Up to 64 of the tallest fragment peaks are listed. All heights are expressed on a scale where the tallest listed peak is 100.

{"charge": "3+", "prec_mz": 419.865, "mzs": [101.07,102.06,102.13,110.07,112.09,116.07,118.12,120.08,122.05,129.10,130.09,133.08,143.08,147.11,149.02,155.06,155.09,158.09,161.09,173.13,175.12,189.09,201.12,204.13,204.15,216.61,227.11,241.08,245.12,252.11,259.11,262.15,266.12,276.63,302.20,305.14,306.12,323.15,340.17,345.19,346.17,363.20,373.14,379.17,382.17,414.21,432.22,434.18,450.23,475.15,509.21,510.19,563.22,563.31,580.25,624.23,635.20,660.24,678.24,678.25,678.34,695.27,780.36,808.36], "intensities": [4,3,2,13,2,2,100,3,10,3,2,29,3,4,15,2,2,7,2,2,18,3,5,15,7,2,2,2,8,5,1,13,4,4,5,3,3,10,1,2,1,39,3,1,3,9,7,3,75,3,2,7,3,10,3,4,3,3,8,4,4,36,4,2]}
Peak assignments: y1 +R = 175.12; y2 +S = 262.15; y3 +T = 363.20; y4 +S = 450.23; y5 +L = 563.31; y6 +D = 678.34; b3 +ANH = 323.15; b5 +QE = 580.25; b6 +D = 695.27; b7 +L = 808.36; y2-NH3 = 245.12; y3-H2O = 345.19; y3-NH3 = 346.17; y4-H2O = 432.22; y4-H2O(2+) = 216.61; b3-H2O = 305.14; b3-NH3 = 306.12; b4-NH3 = 434.18; b5-NH3 = 563.22; b6-NH3 = 678.25; a2 = 158.09; a7 = 780.36; internal ST-CO = 161.09; internal LS-CO = 173.13; internal ST = 189.09; internal LS = 201.12; internal NH = 252.11; internal HQ = 266.12; internal QED = 373.14; internal NHQE = 509.21; internal HQED = 510.19; imm Q = 101.07; imm E = 102.06; imm H = 110.07; imm R-NH3 = 112.09
Best hit: ANHQEDLSTSR
Posterior probability: 0.99
Intensity explained: 56%; Bond coverage: 7 of 10; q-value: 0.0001; Protein: Si:dkeyp-113d7.4 protein (krt1-19e, Q1JQ08); Residues: 267-277; Stretches of unproven order: A1-H3, Q4-E5

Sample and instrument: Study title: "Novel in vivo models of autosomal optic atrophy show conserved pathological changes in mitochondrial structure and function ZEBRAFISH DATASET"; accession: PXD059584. Taxonomy: Danio rerio. Recorded for this sample: material: larval heads. Proteins were proteolysed with trypsin. The instrument used was Q Exactive. Fragment m/z values are singly charged equivalents where a charge could be assigned, and as recorded otherwise.